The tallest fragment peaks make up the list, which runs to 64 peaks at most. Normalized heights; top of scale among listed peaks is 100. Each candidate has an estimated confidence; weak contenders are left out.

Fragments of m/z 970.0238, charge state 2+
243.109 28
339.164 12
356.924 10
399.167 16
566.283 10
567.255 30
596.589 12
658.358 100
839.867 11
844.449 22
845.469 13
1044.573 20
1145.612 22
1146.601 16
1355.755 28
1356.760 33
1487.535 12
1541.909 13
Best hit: QNINNPITSISVPDWLK (probable, 90%)
Precursor error: +6.2 ppm; Matched intensity: 76%; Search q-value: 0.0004; Observed mass: 1938.033 Da; Order not shown by the fragments: Q1-N2, I3-N5, P6-I7, S9-I10, S11-V12, P13-K17
Identified fragments:
243.109 28 b2
339.164 12 b3-NH3
356.924 10 ?
399.167 16 internal PDW
566.283 10 ?
567.255 30 b5-NH3
596.589 12 ?
658.358 100 y5
839.867 11 ?
844.449 22 y7
845.469 13 ?
1044.573 20 y9
1145.612 22 y10
1146.601 16 ?
1355.755 28 y12
1356.760 33 y12 13C
1487.535 12 ?
1541.909 13 ?

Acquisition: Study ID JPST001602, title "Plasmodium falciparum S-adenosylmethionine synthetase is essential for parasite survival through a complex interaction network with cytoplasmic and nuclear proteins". Enzyme used for proteolysis: trypsin. MS2 fragmentation method: HCD.